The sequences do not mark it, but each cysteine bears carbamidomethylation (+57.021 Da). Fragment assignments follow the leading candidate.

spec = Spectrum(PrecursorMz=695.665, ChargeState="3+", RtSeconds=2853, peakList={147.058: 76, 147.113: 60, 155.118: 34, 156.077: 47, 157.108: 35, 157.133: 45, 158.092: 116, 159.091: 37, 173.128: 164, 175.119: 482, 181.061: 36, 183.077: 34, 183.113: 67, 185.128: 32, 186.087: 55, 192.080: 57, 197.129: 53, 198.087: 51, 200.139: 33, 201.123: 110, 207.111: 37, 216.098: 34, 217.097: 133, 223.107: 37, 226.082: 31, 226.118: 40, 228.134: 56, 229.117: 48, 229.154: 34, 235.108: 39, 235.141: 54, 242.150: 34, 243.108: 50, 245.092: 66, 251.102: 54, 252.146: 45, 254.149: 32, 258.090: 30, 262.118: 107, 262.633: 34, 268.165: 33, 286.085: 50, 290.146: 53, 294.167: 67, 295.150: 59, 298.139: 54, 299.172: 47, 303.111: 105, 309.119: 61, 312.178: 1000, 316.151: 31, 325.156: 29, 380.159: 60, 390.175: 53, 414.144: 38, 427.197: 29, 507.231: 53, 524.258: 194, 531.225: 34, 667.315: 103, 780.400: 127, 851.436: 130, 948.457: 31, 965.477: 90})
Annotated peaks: y1-H2O (157.108), int. AL-CO (157.133), y1-NH3 (158.092), y1 (175.119), int. AL (185.128), int. NA (186.087), int. IN-CO (200.139), int. LD-CO (201.123), int. IN (228.134), int. LD (229.117), int. QL (242.150), int. NQ (243.108), b2-NH3 (245.092), b2 (262.118), y4^2 (262.633), y2-H2O (294.167), y2-NH3 (295.150), int. INA (299.172), y2 (312.178), y5-H2O^2 (325.156), b3 (390.175), y4-NH3 (507.231), y4 (524.258), y5 (667.315), y6 (780.400), y7 (851.436), y8-NH3 (948.457), y8 (965.477)
Proposed sequence: FNQCQLDTINALE[Methyl]PDHR
Confidence in the match: 0.90
Mods: methylation on E13; Calculated monoisotopic mass: 2083.9745 Da; Intensity explained: 64%; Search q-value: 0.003; Precursor neutral mass: 2083.973 Da; Residues the ladder does not order: F1-N2, C4-I9, P14-D15

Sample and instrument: Protease for the digest: trypsin. Fragmentation type: HCD.